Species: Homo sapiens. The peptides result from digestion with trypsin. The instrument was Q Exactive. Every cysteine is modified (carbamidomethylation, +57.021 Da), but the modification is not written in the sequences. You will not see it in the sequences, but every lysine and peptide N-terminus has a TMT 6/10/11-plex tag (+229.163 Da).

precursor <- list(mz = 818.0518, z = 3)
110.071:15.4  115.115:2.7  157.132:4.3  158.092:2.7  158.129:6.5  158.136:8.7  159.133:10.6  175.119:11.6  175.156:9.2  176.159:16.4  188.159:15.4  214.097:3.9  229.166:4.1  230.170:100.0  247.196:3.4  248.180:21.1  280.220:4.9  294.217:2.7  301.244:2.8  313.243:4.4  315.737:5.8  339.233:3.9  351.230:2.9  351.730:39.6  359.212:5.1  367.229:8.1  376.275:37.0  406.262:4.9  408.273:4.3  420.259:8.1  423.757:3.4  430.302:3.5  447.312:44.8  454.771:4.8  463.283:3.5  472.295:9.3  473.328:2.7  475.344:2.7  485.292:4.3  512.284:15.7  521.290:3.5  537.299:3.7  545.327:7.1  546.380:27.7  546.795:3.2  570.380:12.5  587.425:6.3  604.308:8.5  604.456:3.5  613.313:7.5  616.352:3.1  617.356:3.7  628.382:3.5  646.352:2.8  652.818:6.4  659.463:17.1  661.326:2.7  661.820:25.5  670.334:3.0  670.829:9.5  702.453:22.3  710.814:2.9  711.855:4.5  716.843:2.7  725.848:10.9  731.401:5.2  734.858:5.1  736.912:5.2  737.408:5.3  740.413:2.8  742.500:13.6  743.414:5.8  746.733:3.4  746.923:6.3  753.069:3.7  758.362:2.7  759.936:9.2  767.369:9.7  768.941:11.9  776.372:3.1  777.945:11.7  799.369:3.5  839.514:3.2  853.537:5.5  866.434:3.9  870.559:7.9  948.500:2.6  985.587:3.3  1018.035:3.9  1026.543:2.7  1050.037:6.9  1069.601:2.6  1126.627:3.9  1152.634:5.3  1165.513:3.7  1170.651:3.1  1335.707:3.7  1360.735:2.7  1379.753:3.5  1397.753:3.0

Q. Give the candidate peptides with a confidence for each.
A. KDHS[Phospho]DS[Phospho]DDQM[Oxidation]LVAK (confidence 99%)

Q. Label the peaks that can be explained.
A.
376.275	y1
447.312	y2
546.380	y3
659.463	y4
587.425	b1
294.217	b1 2+
702.453	b2
351.730	b2 2+
839.514	b3
420.259	b3 2+
742.500	y5-CH4SO
870.559	y6-CH4SO
985.587	y7-CH4SO
454.771	b4-H3PO4 2+
512.284	b5-H3PO4 2+
710.814	b8-H3PO4 2+
110.071	Imm-H
230.170	tag ion

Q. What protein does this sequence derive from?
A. G patch domain-containing protein 2 (GPATCH2, Q9NW75), residues 112 to 125.

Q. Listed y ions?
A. y1, y2, y3 and y4.

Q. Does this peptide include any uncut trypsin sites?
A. The count is 1, after K1.